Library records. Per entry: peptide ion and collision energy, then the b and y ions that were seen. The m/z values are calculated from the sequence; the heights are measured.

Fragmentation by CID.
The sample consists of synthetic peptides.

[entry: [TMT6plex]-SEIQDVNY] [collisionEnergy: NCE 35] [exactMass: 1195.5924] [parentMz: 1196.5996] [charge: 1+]
Mass & Relative intensity & Annotation \\
446.245 & 11 & b2 \\
559.329 & 11 & b3 \\
687.387 & 13 & b4 \\
802.414 & 100 & b5 \\
901.483 & 48 & b6 \\
1015.526 & 42 & b7 \\

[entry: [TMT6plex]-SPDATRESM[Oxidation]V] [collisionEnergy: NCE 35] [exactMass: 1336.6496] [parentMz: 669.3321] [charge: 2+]
Mass & Relative intensity & Annotation \\
317.202 & 3 & b1 \\
493.759 & 1 & b7²⁺ \\
529.282 & 11 & b3 \\
610.793 & 2 & b9²⁺ \\
637.297 & 100 & y5 \\
809.382 & 8 & y7 \\
1021.462 & 4 & y9 \\

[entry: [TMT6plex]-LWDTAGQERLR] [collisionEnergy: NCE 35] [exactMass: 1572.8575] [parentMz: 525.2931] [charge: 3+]
Mass & Relative intensity & Annotation \\
175.119 & 3 & y1 \\
222.656 & 4 & y3²⁺ \\
288.203 & 2 & y2 \\
343.254 & 4 & b1 \\
379.717 & 2 & y6²⁺ \\
415.236 & 2 & y7²⁺ \\
444.304 & 4 & y3 \\
465.759 & 100 & y8²⁺ \\
529.334 & 2 & b2 \\
616.313 & 6 & y10²⁺ \\
644.361 & 56 & b3 \\
700.380 & 9 & b10²⁺ \\
701.405 & 3 & y5 \\
745.408 & 4 & b4 \\
758.427 & 1 & y6 \\
816.445 & 2 & b5 \\
1130.568 & 1 & b8 \\

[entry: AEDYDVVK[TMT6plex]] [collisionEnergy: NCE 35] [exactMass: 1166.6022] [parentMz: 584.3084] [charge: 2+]
Mass & Relative intensity & Annotation \\
201.087 & 1 & b2 \\
316.114 & 6 & b3 \\
345.223 & 1 & y4²⁺ \\
376.276 & 85 & y1 \\
426.755 & 2 & y5²⁺ \\
475.344 & 100 & y2 \\
479.177 & 9 & b4 \\
484.269 & 5 & y6²⁺ \\
548.790 & 2 & y7²⁺ \\
574.413 & 36 & y3 \\
594.204 & 8 & b5 \\
689.440 & 18 & y4 \\
693.273 & 61 & b6 \\
792.341 & 47 & b7 \\
852.503 & 5 & y5 \\
967.530 & 5 & y6 \\